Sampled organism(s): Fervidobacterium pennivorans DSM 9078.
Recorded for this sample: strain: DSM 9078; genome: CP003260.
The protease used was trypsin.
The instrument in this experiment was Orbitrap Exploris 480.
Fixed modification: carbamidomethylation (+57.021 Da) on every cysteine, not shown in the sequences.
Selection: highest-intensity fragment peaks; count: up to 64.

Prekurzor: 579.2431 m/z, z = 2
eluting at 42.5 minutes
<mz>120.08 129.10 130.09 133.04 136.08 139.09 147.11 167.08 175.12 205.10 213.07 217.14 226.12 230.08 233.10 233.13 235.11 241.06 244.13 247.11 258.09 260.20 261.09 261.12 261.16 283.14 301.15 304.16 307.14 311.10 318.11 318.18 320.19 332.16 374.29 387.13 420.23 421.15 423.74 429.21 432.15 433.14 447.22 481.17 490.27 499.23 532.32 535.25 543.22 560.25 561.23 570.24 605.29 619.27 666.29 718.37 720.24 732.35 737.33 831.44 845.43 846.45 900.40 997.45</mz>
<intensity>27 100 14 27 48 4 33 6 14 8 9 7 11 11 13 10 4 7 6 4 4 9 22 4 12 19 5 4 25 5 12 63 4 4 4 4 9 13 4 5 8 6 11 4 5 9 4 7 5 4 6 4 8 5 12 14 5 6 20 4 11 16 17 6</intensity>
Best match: CPYAMDICK
Certainty: 0.99
Runners-up: none
Calculated mass: 1156.4715 Da; Precursor mass error: +0.1 ppm; Share of listed intensity explained: 47%; Bonds covered: 8 of 8; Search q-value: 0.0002; Protein: Oligopeptide/dipeptide ABC transporter, ATP-binding protein (Ferpe_0406, H9UAK3); Position in protein: 297-305; Taxon: Fervidobacterium pennivorans; Stretches of unproven order: none
Explained peaks: 129.10: y1-18 | 130.09: y1-17 | 133.04: a1 | 136.08: immonium Y | 147.11: y1 | 258.09: b2 | 307.14: y2 | 318.11: AMD internal | 332.16: PYA internal | 420.23: y3 | 421.15: b3 | 499.23: y8^2 | 535.25: y4 | 570.24: precursor-18^2 | 666.29: y5 | 720.24: b6-18 | 737.33: y6 | 900.40: y7 | 997.45: y8